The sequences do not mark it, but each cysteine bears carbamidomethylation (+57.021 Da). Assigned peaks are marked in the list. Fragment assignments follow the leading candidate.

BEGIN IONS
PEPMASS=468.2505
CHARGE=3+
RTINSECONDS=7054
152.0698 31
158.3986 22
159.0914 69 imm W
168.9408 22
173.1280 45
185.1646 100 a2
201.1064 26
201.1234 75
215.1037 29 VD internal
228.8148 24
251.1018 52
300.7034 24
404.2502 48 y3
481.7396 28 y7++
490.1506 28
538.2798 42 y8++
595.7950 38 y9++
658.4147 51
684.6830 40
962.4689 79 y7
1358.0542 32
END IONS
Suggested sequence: IVDLGEWWKEK
Probability correct: 0.90
Theoretical neutral mass: 1401.7293 Da | Precursor error: +0.3 ppm | Bonds covered: 4 of 10 | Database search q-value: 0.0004 | Observed mass: 1401.730 Da | Order taken from the database: I1-V2, G5-W8, K9-K11

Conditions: Sample: Aquifex aeolicus. Recorded for this sample: strain: VF5; material: cells; medium: SME mineral medium with H2/CO2 and thiosulfate; time: late exponential phase; extract: soluble fraction. The digestion used trypsin. Which instrument and fragmentation? Q Exactive and HCD.